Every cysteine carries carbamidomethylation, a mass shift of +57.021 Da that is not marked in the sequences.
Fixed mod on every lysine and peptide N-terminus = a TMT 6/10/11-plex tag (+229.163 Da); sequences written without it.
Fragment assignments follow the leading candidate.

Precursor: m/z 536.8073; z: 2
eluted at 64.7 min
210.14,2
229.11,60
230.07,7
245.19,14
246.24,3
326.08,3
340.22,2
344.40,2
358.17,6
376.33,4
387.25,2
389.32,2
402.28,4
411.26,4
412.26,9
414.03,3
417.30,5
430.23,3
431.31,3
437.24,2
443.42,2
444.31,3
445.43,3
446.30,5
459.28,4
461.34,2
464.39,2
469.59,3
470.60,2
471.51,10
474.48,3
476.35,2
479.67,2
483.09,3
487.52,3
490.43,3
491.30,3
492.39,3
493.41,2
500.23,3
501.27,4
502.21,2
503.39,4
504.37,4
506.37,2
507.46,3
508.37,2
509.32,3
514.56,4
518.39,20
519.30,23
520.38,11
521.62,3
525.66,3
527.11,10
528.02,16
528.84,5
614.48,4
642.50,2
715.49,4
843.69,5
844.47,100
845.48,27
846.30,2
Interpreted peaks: 229.11 [y2], 358.17 [y3], 459.28 [y4], 430.23 [b2], 501.27 [b3], 614.48 [b4], 715.49 [b5], 844.47 [b6], 340.22 [y3-H2O], 412.26 [b2-H2O], 402.28 [a2], 528.02 [precursor-H2O++], 845.48 [b6 M+1]
Rank 1: AEALTEPL
P(correct): 95%
Calculated monoisotopic mass: 1071.6015 Da
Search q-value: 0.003
Protein match: CKLF-like MARVEL transmembrane domain-containing protein 6 (CMTM6, Q9NX76)
Measured neutral mass: 1071.600 Da
Termini: one end was not made by the enzyme

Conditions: Sample source (organism): Homo sapiens. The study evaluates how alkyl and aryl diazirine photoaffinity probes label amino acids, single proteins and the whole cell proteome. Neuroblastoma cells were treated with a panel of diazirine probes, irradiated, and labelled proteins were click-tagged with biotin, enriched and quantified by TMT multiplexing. Conditions of this sample: strain: SK-N-SH; material: cells; extract: streptavidin enrichment of probe-labelled proteins, tryptic peptides; fraction: fraction 2. The enzyme used for digestion was trypsin. Peptides were fragmented with CID and the spectra were recorded on Orbitrap Fusion. Fragment tolerance: 0.5 m/z.